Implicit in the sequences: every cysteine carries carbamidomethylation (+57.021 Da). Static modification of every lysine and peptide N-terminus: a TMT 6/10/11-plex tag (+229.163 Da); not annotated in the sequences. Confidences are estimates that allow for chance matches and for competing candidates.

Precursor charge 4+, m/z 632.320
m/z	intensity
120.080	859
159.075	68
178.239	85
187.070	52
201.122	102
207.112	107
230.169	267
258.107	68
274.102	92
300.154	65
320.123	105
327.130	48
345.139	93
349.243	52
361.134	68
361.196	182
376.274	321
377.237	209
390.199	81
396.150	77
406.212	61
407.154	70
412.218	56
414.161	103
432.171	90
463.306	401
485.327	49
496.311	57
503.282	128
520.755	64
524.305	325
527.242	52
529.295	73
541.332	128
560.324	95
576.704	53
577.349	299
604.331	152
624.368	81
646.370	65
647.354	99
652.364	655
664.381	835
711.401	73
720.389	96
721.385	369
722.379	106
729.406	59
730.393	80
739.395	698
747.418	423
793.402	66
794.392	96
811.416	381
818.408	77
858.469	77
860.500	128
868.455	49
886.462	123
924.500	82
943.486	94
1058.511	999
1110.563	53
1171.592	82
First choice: FFQSFGDLSSADAIM(ox)SNSK (confidence 99%)
PTMs: oxidation on M15
Formula: C106[13C]8H174N24[15N]2O36S
Monoisotopic mass: 2525.2514 Da
Matched intensity: 83%
Cleavages seen: 15 of 18
From protein: Globin A1 (GLNA1, M3WVZ4)
Residues: 42-60
Neutral mass: 2525.251 Da
Annotation: 376.274 = y1, 463.306 = y2, 577.349 = y3, 664.381 = y4, 811.416 = y5, 406.212 = y5^2+, 924.500 = y6, 1110.563 = y8, 377.237 = b1, 524.305 = b2, 652.364 = b3, 739.395 = b4, 886.462 = b5, 943.486 = b6, 1058.511 = b7, 1171.592 = b8, 560.324 = y3-17, 646.370 = y4-18, 647.354 = y4-17, 747.418 = y5-64, 793.402 = y5-18, 794.392 = y5-17, 860.500 = y6-64, 721.385 = b4-18, 868.455 = b5-18, 349.243 = a1, 496.311 = a2, 624.368 = a3, 711.401 = a4, 858.469 = a5, 159.075 = SA internal, 187.070 = AD internal, 201.122 = LS internal, 258.107 = ADA internal, 274.102 = SAD internal, 300.154 = DAI internal, 320.123 = FGD internal, 345.139 = SADA internal, 361.134 = SSAD internal, 407.154 = SFGD internal, 120.080 = F immonium, 230.169 = cleaved tag

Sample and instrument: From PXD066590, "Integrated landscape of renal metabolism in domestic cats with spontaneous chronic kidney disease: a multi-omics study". Sample source (organism): Felis catus. Recorded for this sample: material: kidney cortex. Cleaved with trypsin. Instrument of acquisition: Orbitrap Fusion Lumos.